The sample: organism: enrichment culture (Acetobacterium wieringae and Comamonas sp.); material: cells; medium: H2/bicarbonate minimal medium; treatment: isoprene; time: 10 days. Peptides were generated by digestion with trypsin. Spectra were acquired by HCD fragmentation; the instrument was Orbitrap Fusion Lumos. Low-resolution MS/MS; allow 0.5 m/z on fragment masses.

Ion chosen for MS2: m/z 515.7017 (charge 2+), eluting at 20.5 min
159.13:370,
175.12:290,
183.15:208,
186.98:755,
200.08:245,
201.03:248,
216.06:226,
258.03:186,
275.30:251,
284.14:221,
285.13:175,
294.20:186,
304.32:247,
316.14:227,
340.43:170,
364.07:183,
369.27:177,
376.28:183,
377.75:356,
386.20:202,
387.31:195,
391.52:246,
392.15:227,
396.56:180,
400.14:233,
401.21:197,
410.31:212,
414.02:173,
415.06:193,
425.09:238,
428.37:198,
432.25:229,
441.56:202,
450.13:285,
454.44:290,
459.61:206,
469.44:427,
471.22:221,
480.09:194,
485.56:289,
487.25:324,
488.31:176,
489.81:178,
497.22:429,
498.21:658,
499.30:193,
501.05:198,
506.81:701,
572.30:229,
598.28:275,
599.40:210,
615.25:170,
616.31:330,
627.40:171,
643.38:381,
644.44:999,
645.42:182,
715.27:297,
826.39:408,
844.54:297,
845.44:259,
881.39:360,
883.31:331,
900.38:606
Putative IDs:
* GEEVESN[Deamidated]HE [high]
Calculated mass: 1029.3887 Da | Share of listed intensity explained: 24% | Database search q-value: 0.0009 | Measured neutral mass: 1029.389 Da | Residues whose order the peaks leave open: G1-E2, N7-H8
Ion assignments: a2 (159.13); b2 (186.98); b3 (316.14); y3 (400.14); b4 (415.06); y4 (487.25); p-H2O²⁺ (506.81); y5-H2O (598.28); y5 (616.31); y6 (715.27); y7 (844.54); b8 (883.31)